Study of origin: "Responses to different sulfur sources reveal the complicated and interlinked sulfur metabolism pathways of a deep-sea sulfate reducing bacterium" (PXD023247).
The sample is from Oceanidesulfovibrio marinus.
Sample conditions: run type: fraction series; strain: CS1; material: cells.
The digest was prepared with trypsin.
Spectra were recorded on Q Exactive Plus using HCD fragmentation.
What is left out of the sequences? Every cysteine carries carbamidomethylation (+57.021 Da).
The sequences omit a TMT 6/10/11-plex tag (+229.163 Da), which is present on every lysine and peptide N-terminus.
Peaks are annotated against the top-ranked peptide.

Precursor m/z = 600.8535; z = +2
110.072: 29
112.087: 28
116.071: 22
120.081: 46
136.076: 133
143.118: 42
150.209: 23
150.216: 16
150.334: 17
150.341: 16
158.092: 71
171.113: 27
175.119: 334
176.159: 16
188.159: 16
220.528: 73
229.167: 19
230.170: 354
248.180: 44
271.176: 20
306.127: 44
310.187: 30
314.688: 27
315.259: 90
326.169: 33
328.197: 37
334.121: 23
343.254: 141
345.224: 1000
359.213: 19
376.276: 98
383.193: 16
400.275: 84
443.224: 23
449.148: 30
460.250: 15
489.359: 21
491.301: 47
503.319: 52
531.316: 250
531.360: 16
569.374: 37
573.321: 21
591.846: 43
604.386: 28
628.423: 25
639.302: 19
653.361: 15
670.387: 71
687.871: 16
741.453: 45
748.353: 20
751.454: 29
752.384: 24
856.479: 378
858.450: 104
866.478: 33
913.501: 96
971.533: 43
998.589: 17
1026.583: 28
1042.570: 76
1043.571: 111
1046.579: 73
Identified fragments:
175.119 y1 +R
345.224 y3 +GI
460.250 y4 +D
670.387 y6 +PL
858.450 y8 +GM
343.254 b1 +L
400.275 b2 +G
531.316 b3 +M
741.453 b5 +PL
856.479 b6 +D
913.501 b7 +G
1026.583 b8 +I
158.092 y1-NH3
271.176 y2-NH3
328.197 y3-NH3
443.224 y4-NH3
653.361 y6-NH3
315.259 a1
503.319 a3
998.589 a8
591.846 precursor-H2O^2+
143.118 internal-GI-CO
171.113 internal-GI
326.169 internal-PLD
383.193 internal-PLDG
112.087 imm R-NH3
230.170 cleaved tag
Putative peptide: LGMPLDGIR
Reliability: 99%
Other possibilities: n/a
Mods: only the fixed ones | Chemical formula: C50[13C]4H94N13[15N]O14S | Monoisotopic mass: 1199.6899 Da | Mass error: +2.1 ppm | Explained intensity: 71% | Cleavages seen: 7 of 8 | Species: Oceanidesulfovibrio marinus | Measured neutral mass: 1199.692 Da | Residues whose order the peaks leave open: P4-L5